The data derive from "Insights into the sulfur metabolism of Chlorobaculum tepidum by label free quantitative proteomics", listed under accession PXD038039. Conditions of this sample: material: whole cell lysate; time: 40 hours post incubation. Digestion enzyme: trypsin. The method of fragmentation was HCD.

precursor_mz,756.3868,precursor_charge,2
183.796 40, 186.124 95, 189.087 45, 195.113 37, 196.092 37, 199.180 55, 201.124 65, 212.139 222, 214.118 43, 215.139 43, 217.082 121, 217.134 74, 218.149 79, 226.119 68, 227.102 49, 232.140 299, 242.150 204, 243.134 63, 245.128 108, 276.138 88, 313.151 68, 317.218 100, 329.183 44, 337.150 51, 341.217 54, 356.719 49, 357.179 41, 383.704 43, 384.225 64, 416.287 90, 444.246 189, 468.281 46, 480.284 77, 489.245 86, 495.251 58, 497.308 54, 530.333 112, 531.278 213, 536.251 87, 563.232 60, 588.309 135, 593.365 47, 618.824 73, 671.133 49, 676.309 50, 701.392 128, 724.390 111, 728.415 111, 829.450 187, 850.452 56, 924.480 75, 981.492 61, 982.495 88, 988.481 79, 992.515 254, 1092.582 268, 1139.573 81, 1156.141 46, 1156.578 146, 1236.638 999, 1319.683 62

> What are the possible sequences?
KM(ox)PFYQIVAADGR
Confidence: 99%

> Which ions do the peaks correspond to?
  232.140 y2+
  489.245 y5+
  588.309 y6+
  701.392 y7+
  829.450 y8+
  992.515 y9+
  1139.573 y10+
  1236.638 y11+
  618.824 y11++
  276.138 b2+
  212.139 b2-CH4SO+
  724.390 parent-CH4SO++
  242.150 internal VAA
  341.217 internal QIV
  357.179 internal VAAD
  536.251 internal PFYQ

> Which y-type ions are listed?
y2, y5, y6, y7, y8, y9, y10 and y11.